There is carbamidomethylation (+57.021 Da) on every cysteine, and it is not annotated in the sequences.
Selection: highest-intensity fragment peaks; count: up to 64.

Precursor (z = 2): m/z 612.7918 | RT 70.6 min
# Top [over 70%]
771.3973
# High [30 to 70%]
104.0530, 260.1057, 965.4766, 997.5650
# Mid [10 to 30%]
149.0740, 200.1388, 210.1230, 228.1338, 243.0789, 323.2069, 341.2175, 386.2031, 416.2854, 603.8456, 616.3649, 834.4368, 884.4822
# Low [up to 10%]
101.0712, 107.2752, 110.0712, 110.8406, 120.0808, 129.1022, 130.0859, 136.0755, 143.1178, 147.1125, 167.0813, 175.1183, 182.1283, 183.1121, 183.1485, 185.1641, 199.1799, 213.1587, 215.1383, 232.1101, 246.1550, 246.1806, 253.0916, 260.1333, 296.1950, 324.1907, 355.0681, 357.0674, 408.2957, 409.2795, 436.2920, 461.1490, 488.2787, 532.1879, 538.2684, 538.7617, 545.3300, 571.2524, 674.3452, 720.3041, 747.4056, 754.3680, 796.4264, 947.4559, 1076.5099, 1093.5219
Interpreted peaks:
ion	m/z
y1	147.11
y2	246.18
y4	416.29
y5	545.33
y6	616.36
y7	747.41
y8	834.44
y9	965.48
b2	260.11
y1-H2O	129.10
y1-NH3	130.09
y10-NH3	1076.51
y10-H2O²⁺	538.27
y10-NH3²⁺	538.76
b2-NH3	243.08
b4-NH3	461.15
a2	232.11
imm Q	101.07
imm M	104.05
Peptide call: MQMSMAEGLVK
Estimated confidence: firm
PTMs: none | Formula: C50H89N13O16S3 | Calculated mass: 1223.5712 Da | Intensity explained: 38% | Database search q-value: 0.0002 | Observed mass: 1223.569 Da | Order not fixed by the main ion series: M1-Q2, G8-L9
Probably co-isolated: QVIIPGELEAR (2+, m/z 612.85): y1 175.12, b2 228.13, y2 246.16, b3 341.22, y4 488.28, y6 674.35, y7 771.40, y8 884.48, y9 997.57

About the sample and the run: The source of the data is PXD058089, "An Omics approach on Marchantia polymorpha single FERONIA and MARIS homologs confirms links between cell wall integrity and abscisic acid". The sample material stems from Marchantia polymorpha. Conditions of this sample: run type: fraction series; material: thallus with rhizoids; pooled conditions: Tak-1, Tak-2, Mpfer-1, Mpmri-1; extract: strong cation exchange fractionation; fraction: SCX fraction 7. Digestion was done with trypsin. Recorded with HCD fragmentation (instrument: Q Exactive Plus).